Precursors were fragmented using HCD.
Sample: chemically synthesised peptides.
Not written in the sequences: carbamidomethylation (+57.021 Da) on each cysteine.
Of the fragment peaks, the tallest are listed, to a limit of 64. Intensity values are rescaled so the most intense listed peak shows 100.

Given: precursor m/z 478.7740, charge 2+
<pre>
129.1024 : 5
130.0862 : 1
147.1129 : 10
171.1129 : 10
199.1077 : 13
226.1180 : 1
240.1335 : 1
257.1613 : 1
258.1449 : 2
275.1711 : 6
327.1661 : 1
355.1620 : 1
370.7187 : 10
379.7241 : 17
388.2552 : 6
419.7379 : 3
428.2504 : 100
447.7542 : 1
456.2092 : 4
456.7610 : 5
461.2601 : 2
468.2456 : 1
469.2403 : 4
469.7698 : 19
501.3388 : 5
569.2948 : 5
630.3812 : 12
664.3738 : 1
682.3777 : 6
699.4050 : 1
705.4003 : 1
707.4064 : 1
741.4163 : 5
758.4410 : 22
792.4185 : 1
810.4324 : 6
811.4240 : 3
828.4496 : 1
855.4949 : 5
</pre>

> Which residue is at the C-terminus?
Lysine, symbol K.

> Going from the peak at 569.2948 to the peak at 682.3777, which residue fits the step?
Observed 113.0829, residue mass 113.0841, matched to leucine or isoleucine (L/I).

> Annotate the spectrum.
| m/z | ion |
|---|---|
| 147.1129 | y1 |
| 275.1711 | y2 |
| 388.2552 | y3 |
| 501.3388 | y4 |
| 630.3812 | y5 |
| 758.4410 | y6 |
| 379.7241 | y6++ |
| 855.4949 | y7 |
| 428.2504 | y7++ |
| 199.1077 | b2 |
| 327.1661 | b3 |
| 456.2092 | b4 |
| 569.2948 | b5 |
| 682.3777 | b6 |
| 810.4324 | b7 |
| 129.1024 | y1-H2O |
| 130.0862 | y1-NH3 |
| 257.1613 | y2-H2O |
| 258.1449 | y2-NH3 |
| 741.4163 | y6-NH3 |
| 370.7187 | y6-H2O++ |
| 419.7379 | y7-NH3++ |
| 792.4185 | b7-H2O |
| 171.1129 | a2 |
| 469.7698 | precursor-H2O++ |
| 226.1180 | PQ internal |
| 355.1620 | PQE internal |
| 468.2456 | PQEL internal |

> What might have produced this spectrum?
TPQELLQK [very strong]